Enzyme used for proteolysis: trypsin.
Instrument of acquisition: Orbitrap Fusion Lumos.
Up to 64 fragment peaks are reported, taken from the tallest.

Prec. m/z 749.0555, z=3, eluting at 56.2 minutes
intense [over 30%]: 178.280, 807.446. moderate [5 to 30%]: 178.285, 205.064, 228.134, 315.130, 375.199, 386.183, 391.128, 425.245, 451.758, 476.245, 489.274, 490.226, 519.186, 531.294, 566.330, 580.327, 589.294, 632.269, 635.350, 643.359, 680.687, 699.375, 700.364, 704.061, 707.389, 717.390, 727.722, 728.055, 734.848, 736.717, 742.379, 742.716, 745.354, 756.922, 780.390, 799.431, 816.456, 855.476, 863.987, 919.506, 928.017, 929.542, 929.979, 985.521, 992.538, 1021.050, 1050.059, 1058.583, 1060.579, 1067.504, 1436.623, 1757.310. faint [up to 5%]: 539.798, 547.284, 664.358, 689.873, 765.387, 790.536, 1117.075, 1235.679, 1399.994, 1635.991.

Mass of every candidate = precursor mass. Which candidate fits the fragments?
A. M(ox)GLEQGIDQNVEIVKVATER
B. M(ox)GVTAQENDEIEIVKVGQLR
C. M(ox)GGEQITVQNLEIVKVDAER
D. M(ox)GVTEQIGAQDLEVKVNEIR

Select C (M(ox)GGEQITVQNLEIVKVDAER). Matched ions (b and y): 6 for A, 3 for B, 19 for C and 4 for D.

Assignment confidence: 0.99
Peak annotations:
b2+ 205.064
int VQ 228.134
int GEQ 315.130
y3+ 375.199
b4+ 391.128
y4+ 490.226
b5+ 519.186
y5+ 589.294
b6+ 632.269
y11++ 643.359
y6-H2O+ 699.375
y6-NH3+ 700.364
y12++ 707.389
y6+ 717.390
parent-CH4SO+++ 727.722
parent-CH4SO+++ 13C 728.055
y13++ 756.922
y7-NH3+ 799.431
y14++ 807.446
y7+ 816.456
y15-NH3++ 855.476
y15++ 863.987
y16-NH3++ 919.506
y16++ 928.017
y8+ 929.542
y17++ 992.538
y18++ 1021.050
y9+ 1058.583